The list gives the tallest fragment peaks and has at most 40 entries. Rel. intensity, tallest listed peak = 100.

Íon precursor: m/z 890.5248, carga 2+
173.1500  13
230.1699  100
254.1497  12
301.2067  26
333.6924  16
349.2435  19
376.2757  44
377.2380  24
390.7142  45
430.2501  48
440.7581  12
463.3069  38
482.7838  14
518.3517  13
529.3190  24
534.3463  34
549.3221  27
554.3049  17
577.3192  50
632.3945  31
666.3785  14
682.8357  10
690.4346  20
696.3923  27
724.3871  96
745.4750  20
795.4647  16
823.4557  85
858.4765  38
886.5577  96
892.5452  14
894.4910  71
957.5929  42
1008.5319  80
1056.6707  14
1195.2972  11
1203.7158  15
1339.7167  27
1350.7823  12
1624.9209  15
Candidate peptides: {"[TMT6plex]-AEFFVAPVGVASK[TMT6plex]": 0.99}
PTMs: a TMT 6/10/11-plex tag on the N-terminus and a TMT 6/10/11-plex tag on K13; Formula: C79[13C]8H136N16[15N]2O21; Theoretical neutral mass: 1779.0337 Da; Neutral mass: 1779.035 Da; Order taken from the database: P7-V8, G9-V10
Fragment matches: 376.2757 -> y1, 463.3069 -> y2, 534.3463 -> y3, 690.4346 -> y5, 886.5577 -> y7, 957.5929 -> y8, 1056.6707 -> y9, 301.2067 -> b1, 430.2501 -> b2, 577.3192 -> b3, 724.3871 -> b4, 823.4557 -> b5, 894.4910 -> b6, 549.3221 -> a3, 696.3923 -> a4, 795.4647 -> a5, 254.1497 -> int PVG, 230.1699 -> whole tag

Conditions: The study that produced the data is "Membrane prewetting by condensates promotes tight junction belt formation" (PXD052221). The biological source of the sample is Canis lupus familiaris. Sample details: strain: MDCK-II. Peptides were generated by digestion with trypsin. Instrument = Orbitrap Fusion Lumos.